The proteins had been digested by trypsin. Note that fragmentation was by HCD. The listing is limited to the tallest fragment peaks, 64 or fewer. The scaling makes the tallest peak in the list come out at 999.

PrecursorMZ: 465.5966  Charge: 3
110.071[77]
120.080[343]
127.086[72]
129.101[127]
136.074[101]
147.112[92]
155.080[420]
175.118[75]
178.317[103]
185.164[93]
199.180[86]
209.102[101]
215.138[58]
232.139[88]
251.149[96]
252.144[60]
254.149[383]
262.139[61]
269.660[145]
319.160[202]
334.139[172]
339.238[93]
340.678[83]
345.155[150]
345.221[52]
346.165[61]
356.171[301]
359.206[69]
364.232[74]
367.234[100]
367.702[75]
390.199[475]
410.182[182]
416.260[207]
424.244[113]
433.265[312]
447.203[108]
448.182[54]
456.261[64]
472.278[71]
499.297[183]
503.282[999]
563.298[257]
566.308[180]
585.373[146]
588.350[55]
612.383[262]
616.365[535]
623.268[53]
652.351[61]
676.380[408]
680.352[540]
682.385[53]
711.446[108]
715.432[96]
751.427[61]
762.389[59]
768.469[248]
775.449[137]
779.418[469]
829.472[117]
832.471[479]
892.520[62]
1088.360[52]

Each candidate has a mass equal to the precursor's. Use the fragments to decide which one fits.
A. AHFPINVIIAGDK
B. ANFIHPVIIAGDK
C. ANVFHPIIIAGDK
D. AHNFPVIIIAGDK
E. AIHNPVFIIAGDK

Candidate A, AHFPINVIIAGDK. Looking at matched b and y ions, we get 15 for A, 12 for B, 9 for C, 10 for D and 9 for E.

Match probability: 0.99
Marked peaks:
110.071,H immonium
120.080,F immonium
129.101,y1-H2O
147.112,y1
209.102,b2
252.144,y5 2+
262.139,y2
319.160,y3
340.678,b6 2+
356.171,b3
390.199,y4
503.282,y5
566.308,b5
616.365,y6
652.351,a6
680.352,b6
715.432,y7
751.427,a7
762.389,b7-NH3
779.418,b7
829.472,y8